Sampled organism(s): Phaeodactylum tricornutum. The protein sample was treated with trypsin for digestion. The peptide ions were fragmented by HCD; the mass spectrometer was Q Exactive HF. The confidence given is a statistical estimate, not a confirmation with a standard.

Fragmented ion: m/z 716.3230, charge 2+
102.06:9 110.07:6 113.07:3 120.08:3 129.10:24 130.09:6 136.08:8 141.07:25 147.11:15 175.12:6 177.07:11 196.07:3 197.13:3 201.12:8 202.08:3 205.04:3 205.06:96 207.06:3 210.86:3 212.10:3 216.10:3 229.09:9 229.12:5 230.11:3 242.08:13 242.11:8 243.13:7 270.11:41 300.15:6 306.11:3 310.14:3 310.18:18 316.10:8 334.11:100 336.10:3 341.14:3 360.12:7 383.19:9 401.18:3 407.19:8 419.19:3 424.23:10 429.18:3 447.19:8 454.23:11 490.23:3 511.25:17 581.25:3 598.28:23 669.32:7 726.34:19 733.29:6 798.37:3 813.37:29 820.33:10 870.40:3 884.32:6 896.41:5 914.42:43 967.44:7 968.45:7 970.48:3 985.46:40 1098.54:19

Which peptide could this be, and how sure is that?
M[+15.9949]GELATSGASSNYK
Reliability: secure, 99%

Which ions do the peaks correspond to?
imm(E) 102.06, y1-H2O 129.10, y1-NH3 130.09, imm(Y) 136.08, b2-CH4SO 141.07, y1 147.11, a2 177.07, internal-SN 202.08, b2 205.06, internal-SGA 216.10, internal-EL 243.13, b3-CH4SO 270.11, internal-GEL 300.15, a3 306.11, y2 310.18, b3-H2O 316.10, b3 334.11, b4-CH4SO 383.19, y8²⁺ 407.19, a4 419.19, b4-H2O 429.18, b4 447.19, y4 511.25, y5-NH3 581.25, y5 598.28, y6 669.32, y7 726.34, y8 813.37, y9-H2O 896.41, y9 914.42, y10 985.46, y11 1098.54

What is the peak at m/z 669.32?
The peak at m/z 669.32 is y6: the last 6 residues (ASSNYK), charge 1+.

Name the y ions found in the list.
y1, y2, y4, y5, y6, y7, y8, y9, y10 and y11.